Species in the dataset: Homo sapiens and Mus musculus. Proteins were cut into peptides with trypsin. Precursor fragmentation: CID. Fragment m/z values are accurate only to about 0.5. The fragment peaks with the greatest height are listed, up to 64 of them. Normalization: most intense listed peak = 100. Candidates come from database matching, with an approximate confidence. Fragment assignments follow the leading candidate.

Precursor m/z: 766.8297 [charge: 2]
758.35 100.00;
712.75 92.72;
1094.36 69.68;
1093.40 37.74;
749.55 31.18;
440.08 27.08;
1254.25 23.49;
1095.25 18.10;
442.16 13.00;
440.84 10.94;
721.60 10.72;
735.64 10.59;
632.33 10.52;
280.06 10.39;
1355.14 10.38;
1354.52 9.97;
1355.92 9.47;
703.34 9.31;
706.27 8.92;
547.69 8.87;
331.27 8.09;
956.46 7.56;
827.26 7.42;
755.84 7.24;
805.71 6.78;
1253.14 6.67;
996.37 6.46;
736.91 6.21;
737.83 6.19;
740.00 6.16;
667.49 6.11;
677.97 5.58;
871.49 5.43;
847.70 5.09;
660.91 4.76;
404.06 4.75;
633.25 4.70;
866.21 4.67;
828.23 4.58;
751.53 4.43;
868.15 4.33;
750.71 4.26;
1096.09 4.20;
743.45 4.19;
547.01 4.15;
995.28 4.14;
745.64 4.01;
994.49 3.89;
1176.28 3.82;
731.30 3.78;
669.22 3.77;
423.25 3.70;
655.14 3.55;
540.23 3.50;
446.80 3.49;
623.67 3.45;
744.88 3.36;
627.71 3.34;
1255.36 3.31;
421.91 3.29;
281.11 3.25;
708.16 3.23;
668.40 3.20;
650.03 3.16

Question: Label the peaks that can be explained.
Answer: 1093.40 b7, 440.08 y3, 280.06 y2, 1354.52 b9, 706.27 b4, 827.26 y6, 866.21 b5, 828.23 y6 isotope, 994.49 b6

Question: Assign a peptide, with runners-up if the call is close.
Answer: [+229.1629]-QGYQC[+57.0215]QVC[+57.0215]TC[+57.0215]
Estimated confidence: confident
Alternative assignments: none found

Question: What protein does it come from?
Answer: Protein kinase C epsilon type (PRKCE, Q02156, Homo sapiens), residues 197 to 206; the same sequence is also encoded elsewhere (other genes: 3).

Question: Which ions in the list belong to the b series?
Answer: b4, b5, b6, b7 and b9.